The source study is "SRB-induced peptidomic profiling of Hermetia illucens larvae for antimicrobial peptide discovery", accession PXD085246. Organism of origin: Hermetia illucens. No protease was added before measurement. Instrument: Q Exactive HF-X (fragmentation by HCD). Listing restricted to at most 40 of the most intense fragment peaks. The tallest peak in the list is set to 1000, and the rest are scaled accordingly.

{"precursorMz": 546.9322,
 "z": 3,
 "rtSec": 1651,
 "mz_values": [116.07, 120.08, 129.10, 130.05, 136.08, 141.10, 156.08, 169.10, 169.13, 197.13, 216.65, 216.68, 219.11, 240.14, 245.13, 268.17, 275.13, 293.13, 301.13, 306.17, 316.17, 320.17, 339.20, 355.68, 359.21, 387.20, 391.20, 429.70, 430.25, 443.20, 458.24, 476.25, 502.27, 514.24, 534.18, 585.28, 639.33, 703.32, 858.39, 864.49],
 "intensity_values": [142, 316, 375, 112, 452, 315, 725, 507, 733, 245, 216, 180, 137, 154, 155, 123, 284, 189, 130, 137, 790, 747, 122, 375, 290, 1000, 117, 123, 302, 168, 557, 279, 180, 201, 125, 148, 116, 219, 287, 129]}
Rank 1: PVAAYHAAPAAYYHH (confident, 99%)
Molecular formula: C78H103N21O19
Monoisotopic mass: 1637.7739 Da
Precursor mass error: +0.5 ppm
Backbone bonds with an ion: 9 of 14
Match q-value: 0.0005
Source protein: Cuticle protein (HERILL_LOCUS15276, A0A7R8V5Q2)
Measured neutral mass: 1637.775 Da
Stretches of unproven order: P1-V2, P9-Y13
Matched peaks:
  156.08 y1+
  293.13 y2+
  858.39 y7+
  429.70 y7++
  197.13 b2+
  268.17 b3+
  339.20 b4+
  502.27 b5+
  639.33 b6+
  320.17 b6++
  355.68 b7++
  391.20 b8++
  275.13 y2-H2O+
  169.13 a2+
  240.14 int(AAP)
  443.20 int(AAYH)
  703.32 int(PAAYYH)
  136.08 Imm-Y